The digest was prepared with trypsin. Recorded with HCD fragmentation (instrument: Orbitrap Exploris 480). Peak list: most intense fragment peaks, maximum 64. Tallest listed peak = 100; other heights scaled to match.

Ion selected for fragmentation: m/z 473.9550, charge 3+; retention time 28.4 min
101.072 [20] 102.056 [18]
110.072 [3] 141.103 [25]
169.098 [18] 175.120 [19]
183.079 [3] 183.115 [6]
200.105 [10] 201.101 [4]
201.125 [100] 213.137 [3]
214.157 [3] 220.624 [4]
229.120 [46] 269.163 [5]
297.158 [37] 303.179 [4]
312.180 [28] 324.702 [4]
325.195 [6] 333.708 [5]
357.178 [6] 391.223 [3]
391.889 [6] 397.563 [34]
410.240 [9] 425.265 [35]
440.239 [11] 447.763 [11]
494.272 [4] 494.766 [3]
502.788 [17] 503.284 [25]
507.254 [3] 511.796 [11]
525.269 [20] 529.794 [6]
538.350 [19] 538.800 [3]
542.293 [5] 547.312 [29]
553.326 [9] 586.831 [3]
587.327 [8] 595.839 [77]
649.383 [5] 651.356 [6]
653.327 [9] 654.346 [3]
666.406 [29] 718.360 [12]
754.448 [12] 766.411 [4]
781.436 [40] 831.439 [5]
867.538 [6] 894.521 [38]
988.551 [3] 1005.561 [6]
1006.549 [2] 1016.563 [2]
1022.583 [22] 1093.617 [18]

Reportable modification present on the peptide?
No, nothing to report.

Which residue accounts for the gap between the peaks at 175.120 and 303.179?
With a residue mass of 128.059, glutamine (Q) matches the gap of 128.059.

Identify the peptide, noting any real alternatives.
LLRLEEILHQR 0.98

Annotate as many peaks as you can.
b7-18(2+) at 425.265; y5 at 666.406; Q immonium at 101.072; y1 at 175.120; E immonium at 102.056; b6 at 754.448; y3 at 440.239; y4 at 553.326; b7 at 867.538; y5-17(2+) at 325.195; y5-17 at 649.383; y5(2+) at 333.708; y2 at 303.179; y3(2+) at 220.624; H immonium at 110.072
Looks chimeric with: VEPAQLDQLLHR/3 at m/z 473.60, with b2 at 229.120; y2 at 312.180; b5 at 525.269; y4 at 538.350; y6 at 781.436; y7 at 894.521; y8 at 1022.583; y9 at 1093.617